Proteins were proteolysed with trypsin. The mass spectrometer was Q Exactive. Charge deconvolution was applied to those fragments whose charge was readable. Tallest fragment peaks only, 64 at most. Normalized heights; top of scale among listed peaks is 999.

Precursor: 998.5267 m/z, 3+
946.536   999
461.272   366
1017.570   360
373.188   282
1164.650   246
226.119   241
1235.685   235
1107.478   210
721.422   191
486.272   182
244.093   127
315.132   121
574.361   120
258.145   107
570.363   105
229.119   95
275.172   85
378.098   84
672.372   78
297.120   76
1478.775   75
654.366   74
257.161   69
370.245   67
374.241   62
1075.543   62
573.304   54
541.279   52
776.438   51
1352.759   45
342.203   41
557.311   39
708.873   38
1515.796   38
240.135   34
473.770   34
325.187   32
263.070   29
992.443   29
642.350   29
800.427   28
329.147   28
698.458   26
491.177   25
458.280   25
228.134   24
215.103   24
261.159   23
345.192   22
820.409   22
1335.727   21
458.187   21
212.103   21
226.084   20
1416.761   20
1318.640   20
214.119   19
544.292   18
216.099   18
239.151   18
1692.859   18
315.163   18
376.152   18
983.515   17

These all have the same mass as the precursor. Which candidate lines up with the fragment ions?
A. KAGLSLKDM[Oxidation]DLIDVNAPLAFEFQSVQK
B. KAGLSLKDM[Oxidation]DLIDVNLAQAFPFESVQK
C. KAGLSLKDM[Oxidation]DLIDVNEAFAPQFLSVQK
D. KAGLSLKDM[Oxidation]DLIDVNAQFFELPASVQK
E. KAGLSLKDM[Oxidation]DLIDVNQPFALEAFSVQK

C - KAGLSLKDM[Oxidation]DLIDVNEAFAPQFLSVQK.

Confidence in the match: firm
Fragment annotation: y2 275.172 | y3 374.241 | y4 461.272 | y5 574.361 | y6 721.422 | y8 946.536 | y8++ 473.770 | y9 1017.570 | y10 1164.650 | y11 1235.685 | y13 1478.775 | y15 1692.859 | b3 257.161 | b4 370.245 | b6 570.363 | b7 698.458 | b10 1075.543 | b13 1416.761 | b13++ 708.873 | b14 1515.796 | y2-NH3 258.145 | b3-H2O 239.151 | b3-NH3 240.135 | b12-H2O++ 642.350 | internal VN 214.119 | internal DV 215.103 | internal NE-CO 216.099 | internal NE-H2O 226.084 | internal PQ 226.119 | internal VQ 228.134 | internal DL 229.119 | internal NE 244.093 | internal FL 261.159 | internal DM[Oxidation] 263.070 | internal NEA-H2O 297.120 | internal NEA 315.132 | internal DVN 329.147 | internal DLI 342.203 | internal PQF 373.188 | internal M[Oxidation]DL 376.152 | internal DM[Oxidation]D 378.098 | internal DVNE 458.187 | internal PQFL 486.272 | internal DM[Oxidation]DL 491.177 | internal PQFLS 573.304 | internal PQFLSV 672.372